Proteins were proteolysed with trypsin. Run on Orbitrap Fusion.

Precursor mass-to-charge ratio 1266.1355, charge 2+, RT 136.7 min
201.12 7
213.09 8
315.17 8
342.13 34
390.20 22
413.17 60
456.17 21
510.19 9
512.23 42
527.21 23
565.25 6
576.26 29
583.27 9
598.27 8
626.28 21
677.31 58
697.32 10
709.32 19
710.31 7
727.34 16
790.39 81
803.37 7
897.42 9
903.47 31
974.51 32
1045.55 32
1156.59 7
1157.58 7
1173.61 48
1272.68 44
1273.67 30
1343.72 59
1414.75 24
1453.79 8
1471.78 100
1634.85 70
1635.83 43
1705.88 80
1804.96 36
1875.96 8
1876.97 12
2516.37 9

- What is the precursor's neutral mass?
  It comes to 2530.256 Da, via (m/z − 1.00728) × 2.

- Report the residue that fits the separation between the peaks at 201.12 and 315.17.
  Spacing 114.05 -> asparagine (N), residue mass 114.04.

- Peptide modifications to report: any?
  Modifications to report: none.

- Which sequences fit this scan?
  SINPDEAVAYGAAVQAAILTGEGGEK
How sure: 0.99

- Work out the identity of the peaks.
  390.20 -> y4, 576.26 -> y6, 677.31 -> y7, 790.39 -> y8, 903.47 -> y9, 974.51 -> y10, 1045.55 -> y11, 1173.61 -> y12, 1272.68 -> y13, 1343.72 -> y14, 1414.75 -> y15, 1471.78 -> y16, 1634.85 -> y17, 1705.88 -> y18, 1804.96 -> y19, 1875.96 -> y20, 201.12 -> b2, 315.17 -> b3, 727.34 -> b7, 897.42 -> b9, 1156.59 -> y12-NH3, 1453.79 -> y16-H2O, 1157.58 -> y24-NH3++, 709.32 -> b7-H2O, 710.31 -> b7-NH3, 213.09 -> int. PD, 342.13 -> int. PDE, 413.17 -> int. PDEA, 456.17 -> int. NPDE, 512.23 -> int. PDEAV, 583.27 -> int. PDEAVA, 1876.97 -> y20 isotope